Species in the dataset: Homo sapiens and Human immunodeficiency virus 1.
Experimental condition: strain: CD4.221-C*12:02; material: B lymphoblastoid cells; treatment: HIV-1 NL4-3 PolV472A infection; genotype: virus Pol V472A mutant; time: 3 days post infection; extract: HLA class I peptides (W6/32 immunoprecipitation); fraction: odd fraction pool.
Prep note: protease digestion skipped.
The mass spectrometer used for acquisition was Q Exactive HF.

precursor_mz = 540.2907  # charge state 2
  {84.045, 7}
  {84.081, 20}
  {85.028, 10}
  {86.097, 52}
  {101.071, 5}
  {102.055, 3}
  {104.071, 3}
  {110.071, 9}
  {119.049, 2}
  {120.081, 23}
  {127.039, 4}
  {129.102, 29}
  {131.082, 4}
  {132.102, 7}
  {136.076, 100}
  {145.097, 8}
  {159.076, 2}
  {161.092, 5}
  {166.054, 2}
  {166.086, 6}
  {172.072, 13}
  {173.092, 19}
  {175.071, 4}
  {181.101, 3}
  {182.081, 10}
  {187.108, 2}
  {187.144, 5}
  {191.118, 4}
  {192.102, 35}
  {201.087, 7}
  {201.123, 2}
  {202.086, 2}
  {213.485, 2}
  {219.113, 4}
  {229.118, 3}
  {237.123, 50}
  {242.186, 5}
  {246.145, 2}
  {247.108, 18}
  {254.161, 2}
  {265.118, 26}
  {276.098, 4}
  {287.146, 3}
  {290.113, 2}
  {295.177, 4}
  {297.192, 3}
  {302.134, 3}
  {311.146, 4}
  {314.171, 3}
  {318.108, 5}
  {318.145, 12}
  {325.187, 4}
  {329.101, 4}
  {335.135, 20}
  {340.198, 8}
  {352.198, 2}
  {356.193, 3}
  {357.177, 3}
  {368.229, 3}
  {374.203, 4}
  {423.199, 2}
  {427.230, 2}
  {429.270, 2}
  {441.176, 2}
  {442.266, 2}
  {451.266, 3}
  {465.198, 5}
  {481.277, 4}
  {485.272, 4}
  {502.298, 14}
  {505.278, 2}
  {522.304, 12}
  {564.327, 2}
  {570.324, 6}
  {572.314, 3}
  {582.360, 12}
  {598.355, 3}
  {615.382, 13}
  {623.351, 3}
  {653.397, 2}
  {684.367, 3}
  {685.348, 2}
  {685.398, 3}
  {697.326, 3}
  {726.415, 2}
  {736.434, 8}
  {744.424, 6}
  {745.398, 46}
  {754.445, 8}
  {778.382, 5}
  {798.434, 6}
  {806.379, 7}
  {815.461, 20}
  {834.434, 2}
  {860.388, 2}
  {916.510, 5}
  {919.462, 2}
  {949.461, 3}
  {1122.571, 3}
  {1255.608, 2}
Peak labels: 132.102 is y1 +L; 246.145 is y2 +N; 374.203 is y3 +Q; 502.298 is y4 +K; 615.382 is y5 +I; 744.424 is y6 +E; 815.461 is y7 +A; 916.510 is y8 +T; 265.118 is b2 +YT; 465.198 is b4 +AE; 834.434 is b7 +IKQ; 229.118 is y2-NH3; 356.193 is y3-H2O; 357.177 is y3-NH3; 485.272 is y4-NH3; 598.355 is y5-NH3; 726.415 is y6-H2O; 798.434 is y7-NH3; 247.108 is b2-H2O; 318.145 is b3-H2O; 237.123 is a2; 145.097 is int(TA-CO); 173.092 is int(TA); 201.087 is int(AE); 242.186 is int(IK); 302.134 is int(TAE); 314.171 is int(AEI); 442.266 is int(AEIK); 84.045 is imm E-H2O; 84.081 is imm K-NH3; 86.097 is imm L/I; 101.071 is imm Q; 102.055 is imm E; 136.076 is imm Y
Peptide: YTAEIKQNL 99%
Elemental formula: C48H78N12O16 | Calculated monoisotopic mass: 1078.5659 Da | Backbone bonds with an ion: 8 of 8 | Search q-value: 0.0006 | Protein's organism: Homo sapiens | Measured neutral mass: 1078.567 Da | Order not shown by the fragments: none